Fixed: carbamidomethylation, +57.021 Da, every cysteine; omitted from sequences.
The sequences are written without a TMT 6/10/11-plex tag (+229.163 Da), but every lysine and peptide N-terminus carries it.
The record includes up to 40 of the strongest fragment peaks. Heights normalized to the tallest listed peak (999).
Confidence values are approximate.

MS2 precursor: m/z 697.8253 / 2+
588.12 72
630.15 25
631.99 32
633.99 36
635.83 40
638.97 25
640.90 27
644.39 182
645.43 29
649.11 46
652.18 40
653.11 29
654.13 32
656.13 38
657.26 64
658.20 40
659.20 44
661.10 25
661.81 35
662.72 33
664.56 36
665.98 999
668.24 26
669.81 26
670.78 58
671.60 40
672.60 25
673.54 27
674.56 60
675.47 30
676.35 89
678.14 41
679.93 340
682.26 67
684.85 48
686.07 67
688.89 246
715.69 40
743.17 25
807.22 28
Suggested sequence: DQDEM[+15.9949]NLER (fairly high)
PTMs: oxidation on M5
Formula: C52[13C]4H92N15[15N]O23S
Calculated mass: 1393.6346 Da
Intensity explained: 8%
Backbone bonds with an ion: 0 of 8
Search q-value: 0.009
Species: Homo sapiens
Order not shown by the fragments: D1-R9
Fragment annotation:
588.12 72 n/a
630.15 25 n/a
631.99 32 n/a
633.99 36 n/a
635.83 40 n/a
638.97 25 n/a
640.90 27 n/a
644.39 182 n/a
645.43 29 n/a
649.11 46 n/a
652.18 40 n/a
653.11 29 n/a
654.13 32 n/a
656.13 38 n/a
657.26 64 n/a
658.20 40 n/a
659.20 44 n/a
661.10 25 n/a
661.81 35 n/a
662.72 33 n/a
664.56 36 n/a
665.98 999 n/a
668.24 26 n/a
669.81 26 n/a
670.78 58 n/a
671.60 40 n/a
672.60 25 n/a
673.54 27 n/a
674.56 60 n/a
675.47 30 n/a
676.35 89 n/a
678.14 41 n/a
679.93 340 n/a
682.26 67 n/a
684.85 48 n/a
686.07 67 n/a
688.89 246 precursor-H2O++
715.69 40 n/a
743.17 25 n/a
807.22 28 n/a

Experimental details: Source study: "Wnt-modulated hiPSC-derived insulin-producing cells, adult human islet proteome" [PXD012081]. Species of origin: Homo sapiens. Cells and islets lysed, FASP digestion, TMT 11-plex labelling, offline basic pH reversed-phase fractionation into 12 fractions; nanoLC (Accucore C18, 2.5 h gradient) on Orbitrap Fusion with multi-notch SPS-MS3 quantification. Sample conditions: run type: fraction series; material: hiPSC-derived pancreatic endocrine cells and adult pancreatic islets (mixed in TMT pool); extract: basic pH reversed-phase peptide fraction. Proteolytic enzyme: trypsin. Spectra were acquired by CID fragmentation; the instrument was Orbitrap Fusion. Expect fragment mass errors of up to 0.5 m/z.